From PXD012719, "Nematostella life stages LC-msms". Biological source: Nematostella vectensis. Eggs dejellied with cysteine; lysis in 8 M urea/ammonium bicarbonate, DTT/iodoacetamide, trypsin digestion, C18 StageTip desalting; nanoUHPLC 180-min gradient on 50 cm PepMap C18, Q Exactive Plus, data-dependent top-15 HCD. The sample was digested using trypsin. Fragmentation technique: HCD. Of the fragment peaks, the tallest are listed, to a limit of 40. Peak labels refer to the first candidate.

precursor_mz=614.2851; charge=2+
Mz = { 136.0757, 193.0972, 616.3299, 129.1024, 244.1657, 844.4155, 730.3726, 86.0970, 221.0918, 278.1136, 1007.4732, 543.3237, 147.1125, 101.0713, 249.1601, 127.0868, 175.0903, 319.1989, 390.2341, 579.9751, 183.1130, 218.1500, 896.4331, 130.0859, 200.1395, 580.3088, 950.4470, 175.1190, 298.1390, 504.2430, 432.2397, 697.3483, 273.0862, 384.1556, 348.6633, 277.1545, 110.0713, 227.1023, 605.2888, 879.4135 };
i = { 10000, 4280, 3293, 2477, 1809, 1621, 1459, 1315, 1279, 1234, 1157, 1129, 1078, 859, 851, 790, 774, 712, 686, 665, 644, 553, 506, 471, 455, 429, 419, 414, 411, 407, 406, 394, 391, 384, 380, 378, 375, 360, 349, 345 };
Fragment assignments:
mz,ion
129.1024,y1-H2O
130.0859,y1-NH3
136.0757,Y immonium
147.1125,y1
193.0972,a2
200.1395,y2-H2O
218.1500,y2
221.0918,b2
227.1023,internal PE
278.1136,internal YN
298.1390,internal PEA
319.1989,y3
384.1556,b3
390.2341,y4
504.2430,y9(2+)
616.3299,y6
730.3726,y7
844.4155,y8
1007.4732,y9
Peptide call: GYYNNPEATAK (prob. 99%)
Modified residues: none | Chemical formula: C54H78N14O19 | Theoretical neutral mass: 1226.5568 Da | Precursor mass error: -0.9 ppm | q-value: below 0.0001 | Source protein: Luciferin 4-monooxygenase (NEMVEDRAFT_v1g234286, A7RP51) | Residues: 387-397